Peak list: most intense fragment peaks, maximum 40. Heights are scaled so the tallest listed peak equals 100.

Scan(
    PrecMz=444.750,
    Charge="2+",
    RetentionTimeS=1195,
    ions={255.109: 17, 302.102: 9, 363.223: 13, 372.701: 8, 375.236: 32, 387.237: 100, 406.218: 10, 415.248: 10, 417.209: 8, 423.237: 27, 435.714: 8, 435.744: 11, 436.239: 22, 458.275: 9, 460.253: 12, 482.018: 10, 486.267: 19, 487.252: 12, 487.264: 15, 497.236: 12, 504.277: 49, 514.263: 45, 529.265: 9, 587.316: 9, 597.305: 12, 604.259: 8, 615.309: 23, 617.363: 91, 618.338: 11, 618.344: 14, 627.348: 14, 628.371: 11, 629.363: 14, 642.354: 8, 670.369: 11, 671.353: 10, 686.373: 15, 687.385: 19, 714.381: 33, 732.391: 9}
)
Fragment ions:
255.109,b2-NH3
375.236,y3
387.237,y6++
435.744,parent-H2O++
436.239,parent-NH3++
486.267,y4-H2O
487.252,y4-NH3
497.236,b4-NH3
504.277,y4
514.263,b4
587.316,a5
597.305,b5-H2O
615.309,b5
617.363,y5
714.381,b6
Best match: DRLETVR
ID confidence: secure
Mods: none
Intensity explained: 62%
Bond coverage: 6 of 6
Neutral mass: 887.485 Da
Order taken from the database: none

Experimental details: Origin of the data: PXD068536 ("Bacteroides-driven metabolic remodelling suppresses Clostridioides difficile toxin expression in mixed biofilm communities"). Species of origin: Phocaeicola dorei CL02T00C15. The study asks how Bacteroides species change Clostridioides difficile toxin expression in mixed biofilms. Proteomics compares Phocaeicola (Bacteroides) dorei biofilms grown alone with biofilms co-cultured with C. difficile, three biological replicates each. Conditions of this sample: strain: CL02T00C15; medium: SAB+ broth. Cleavage enzyme: trypsin. Measured on timsTOF Pro.